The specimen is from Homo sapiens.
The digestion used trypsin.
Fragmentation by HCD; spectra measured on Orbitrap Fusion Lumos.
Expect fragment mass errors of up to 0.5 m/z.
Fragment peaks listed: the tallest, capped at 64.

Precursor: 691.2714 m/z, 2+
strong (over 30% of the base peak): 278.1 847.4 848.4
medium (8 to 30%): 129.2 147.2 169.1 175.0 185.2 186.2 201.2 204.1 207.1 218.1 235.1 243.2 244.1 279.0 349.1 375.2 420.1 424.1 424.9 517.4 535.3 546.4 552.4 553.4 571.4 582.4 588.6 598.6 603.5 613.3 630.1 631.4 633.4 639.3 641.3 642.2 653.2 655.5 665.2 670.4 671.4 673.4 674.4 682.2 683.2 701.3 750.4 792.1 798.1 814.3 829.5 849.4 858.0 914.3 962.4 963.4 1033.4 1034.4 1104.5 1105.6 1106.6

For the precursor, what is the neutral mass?
M = (m/z − 1.00728) × 2 = 1380.528 Da.

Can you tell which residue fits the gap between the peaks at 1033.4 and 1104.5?
The peaks are 71.1 apart, matching alanine (A) with residue mass 71.0.

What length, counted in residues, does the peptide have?
A total of 13 residues.

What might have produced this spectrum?
CCAAADPHECYAK
P(correct): 0.99
Next best: n/a

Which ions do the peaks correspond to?
147.2 y1, 218.1 y2, 613.3 y5, 750.4 y6, 847.4 y7, 962.4 y8, 1033.4 y9, 517.4 y9^2+, 1104.5 y10, 207.1 b2, 278.1 b3, 349.1 b4, 420.1 b5, 535.3 b6, 682.2 parent-18^2+, 848.4 y7 isotope, 963.4 y8 isotope